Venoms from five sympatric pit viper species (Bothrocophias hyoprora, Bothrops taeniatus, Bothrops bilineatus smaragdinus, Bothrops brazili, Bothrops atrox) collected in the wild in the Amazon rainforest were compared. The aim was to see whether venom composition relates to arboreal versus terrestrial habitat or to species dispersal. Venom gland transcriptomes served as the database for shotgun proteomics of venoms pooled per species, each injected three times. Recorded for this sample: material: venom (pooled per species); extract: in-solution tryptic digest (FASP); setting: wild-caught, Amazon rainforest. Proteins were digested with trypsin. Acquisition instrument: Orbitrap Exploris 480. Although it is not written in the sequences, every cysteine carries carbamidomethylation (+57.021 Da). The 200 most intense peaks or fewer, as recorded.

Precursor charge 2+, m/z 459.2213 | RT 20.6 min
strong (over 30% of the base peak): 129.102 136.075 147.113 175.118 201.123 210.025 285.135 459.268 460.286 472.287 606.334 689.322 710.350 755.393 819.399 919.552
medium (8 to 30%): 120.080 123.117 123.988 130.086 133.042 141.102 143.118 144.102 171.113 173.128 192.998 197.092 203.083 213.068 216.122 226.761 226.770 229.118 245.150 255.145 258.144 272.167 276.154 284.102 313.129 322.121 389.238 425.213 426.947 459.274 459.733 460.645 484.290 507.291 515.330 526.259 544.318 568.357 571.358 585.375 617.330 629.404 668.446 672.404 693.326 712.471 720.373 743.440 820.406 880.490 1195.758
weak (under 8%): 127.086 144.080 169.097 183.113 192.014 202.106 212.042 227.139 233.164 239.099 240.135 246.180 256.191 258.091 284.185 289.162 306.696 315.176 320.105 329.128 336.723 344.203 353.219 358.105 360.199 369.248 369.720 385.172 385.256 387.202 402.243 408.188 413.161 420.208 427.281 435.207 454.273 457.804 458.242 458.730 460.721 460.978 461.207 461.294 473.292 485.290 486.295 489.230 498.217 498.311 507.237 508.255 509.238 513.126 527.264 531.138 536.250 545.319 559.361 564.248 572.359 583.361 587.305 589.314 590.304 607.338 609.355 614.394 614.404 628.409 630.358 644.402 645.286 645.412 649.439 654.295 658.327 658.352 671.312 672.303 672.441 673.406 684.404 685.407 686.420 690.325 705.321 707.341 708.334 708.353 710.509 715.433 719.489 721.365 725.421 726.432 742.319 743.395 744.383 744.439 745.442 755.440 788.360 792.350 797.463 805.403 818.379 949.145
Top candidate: DIYTYSR
Est. probability: 0.30
Observed mass: 916.428 Da
Fragment ions: 201.123 -> a2 | 689.322 -> y5 | 136.075 -> imm. Y | 175.118 -> y1 | 526.259 -> y4 | 425.213 -> y3 | 229.118 -> b2 | 671.312 -> y5-18 | 672.303 -> y5-17 | 690.325 -> y5 M+1 | 408.188 -> y3-17 | 508.255 -> y4-18 | 509.238 -> y4-17 | 527.264 -> y4 M+1